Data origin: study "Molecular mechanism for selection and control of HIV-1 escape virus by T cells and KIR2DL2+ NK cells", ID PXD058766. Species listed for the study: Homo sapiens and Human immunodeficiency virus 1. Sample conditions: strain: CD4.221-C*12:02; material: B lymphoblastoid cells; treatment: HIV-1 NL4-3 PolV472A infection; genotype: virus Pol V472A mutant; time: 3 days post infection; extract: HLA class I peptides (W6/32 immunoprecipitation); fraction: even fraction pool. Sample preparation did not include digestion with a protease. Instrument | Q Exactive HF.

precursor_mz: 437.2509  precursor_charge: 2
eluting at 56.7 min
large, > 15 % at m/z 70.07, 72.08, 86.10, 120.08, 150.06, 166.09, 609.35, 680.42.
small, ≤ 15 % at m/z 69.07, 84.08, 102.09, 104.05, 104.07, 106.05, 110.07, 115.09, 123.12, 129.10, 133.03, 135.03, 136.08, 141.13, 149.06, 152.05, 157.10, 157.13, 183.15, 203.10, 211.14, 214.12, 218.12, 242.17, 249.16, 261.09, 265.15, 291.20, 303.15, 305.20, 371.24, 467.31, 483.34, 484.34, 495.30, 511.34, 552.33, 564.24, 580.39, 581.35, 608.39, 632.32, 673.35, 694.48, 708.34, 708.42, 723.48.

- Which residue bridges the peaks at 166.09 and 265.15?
  Delta = 99.06; match: valine (V) (residue mass 99.07).

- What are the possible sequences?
  RAGPLGGVF, probability 99%

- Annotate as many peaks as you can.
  [(70.07, "imm P"), (72.08, "imm V"), (86.10, "imm L/I"), (120.08, "imm F"), (129.10, "internal GV-CO"), (157.10, "internal GV"), (166.09, "y1"), (183.15, "internal PL-CO"), (211.14, "internal PL"), (214.12, "internal GGV"), (265.15, "y2"), (467.31, "a5"), (495.30, "b5"), (552.33, "b6"), (581.35, "a7"), (609.35, "b7"), (680.42, "a8"), (708.42, "b8")]